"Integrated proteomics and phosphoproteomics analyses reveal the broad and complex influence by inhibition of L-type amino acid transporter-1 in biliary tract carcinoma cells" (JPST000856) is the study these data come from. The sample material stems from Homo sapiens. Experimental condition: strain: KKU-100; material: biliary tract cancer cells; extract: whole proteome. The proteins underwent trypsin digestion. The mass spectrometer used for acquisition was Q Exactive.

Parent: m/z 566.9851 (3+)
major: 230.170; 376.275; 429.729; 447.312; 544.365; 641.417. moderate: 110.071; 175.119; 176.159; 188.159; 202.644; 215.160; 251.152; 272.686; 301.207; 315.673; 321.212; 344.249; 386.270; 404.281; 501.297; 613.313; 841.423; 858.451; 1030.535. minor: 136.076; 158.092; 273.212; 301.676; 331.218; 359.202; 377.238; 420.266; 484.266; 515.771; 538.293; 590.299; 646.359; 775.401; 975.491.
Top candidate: [+229.1629]-RN[+0.9840]EIDAEPPAK[+229.1629] [99%]
Modifications: a TMT 6/10/11-plex tag on the N-terminus, deamidation on N2 and a TMT 6/10/11-plex tag on K11; Chemical formula: C68[13C]8H125N17[15N]2O24; Explained intensity: 67%; Protein: Ribosome biogenesis protein BRX1 homolog (BRIX1, Q8TDN6); Protein positions: 21-31; Measured neutral mass: 1697.933 Da; Residues the ladder does not order: I4-D5, A6-E7
Annotation:
- 230.170: intact tag
- 251.152: b2²⁺
- 272.686: y3²⁺
- 315.673: b3²⁺
- 321.212: y4²⁺
- 376.275: y1
- 386.270: b1
- 429.729: b5²⁺
- 447.312: y2
- 484.266: b2-NH3
- 501.297: b2
- 544.365: y3
- 613.313: b3-NH3
- 641.417: y4
- 841.423: b5-NH3
- 858.451: b5